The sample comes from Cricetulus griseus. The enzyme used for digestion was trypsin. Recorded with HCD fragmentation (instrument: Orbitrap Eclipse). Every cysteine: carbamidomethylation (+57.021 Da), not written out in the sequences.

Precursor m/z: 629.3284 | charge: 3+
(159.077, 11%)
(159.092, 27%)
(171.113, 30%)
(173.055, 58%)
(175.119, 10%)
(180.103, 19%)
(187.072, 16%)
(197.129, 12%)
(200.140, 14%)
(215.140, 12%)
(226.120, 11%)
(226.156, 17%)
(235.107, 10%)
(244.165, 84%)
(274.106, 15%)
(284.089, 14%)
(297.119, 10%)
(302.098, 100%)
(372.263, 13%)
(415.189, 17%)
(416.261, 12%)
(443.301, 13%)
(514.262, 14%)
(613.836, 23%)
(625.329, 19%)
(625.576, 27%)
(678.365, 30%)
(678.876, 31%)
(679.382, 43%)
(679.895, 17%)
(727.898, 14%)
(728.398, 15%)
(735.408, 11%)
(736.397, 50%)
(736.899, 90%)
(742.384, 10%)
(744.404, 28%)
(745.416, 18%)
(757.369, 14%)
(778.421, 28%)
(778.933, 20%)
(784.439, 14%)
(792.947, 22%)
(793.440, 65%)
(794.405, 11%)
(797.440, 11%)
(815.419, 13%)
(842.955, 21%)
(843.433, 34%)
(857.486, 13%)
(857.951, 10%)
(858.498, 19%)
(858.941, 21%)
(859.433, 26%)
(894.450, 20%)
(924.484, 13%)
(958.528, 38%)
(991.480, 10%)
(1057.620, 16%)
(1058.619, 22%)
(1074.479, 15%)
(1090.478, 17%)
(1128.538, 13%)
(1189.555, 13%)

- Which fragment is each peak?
  159.09 -> imm. W; 173.06 -> b2; 226.16 -> y2-H2O; 244.17 -> y2; 274.11 -> a3; 284.09 -> b3-H2O; 302.10 -> b3; 372.26 -> y3; 415.19 -> b4; 443.30 -> y4; 678.88 -> y12 2+; 679.38 -> y12 2+ 13C; 727.90 -> y13-NH3 2+; 728.40 -> y13-NH3 2+ 13C; 736.40 -> y13 2+; 744.40 -> y6; 784.44 -> y14-NH3 2+; 792.95 -> y14 2+; 857.49 -> y7; 958.53 -> y8; 1057.62 -> y9

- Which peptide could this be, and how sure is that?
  {"DGEIDGNKVTLDWAKPK": "near certain"}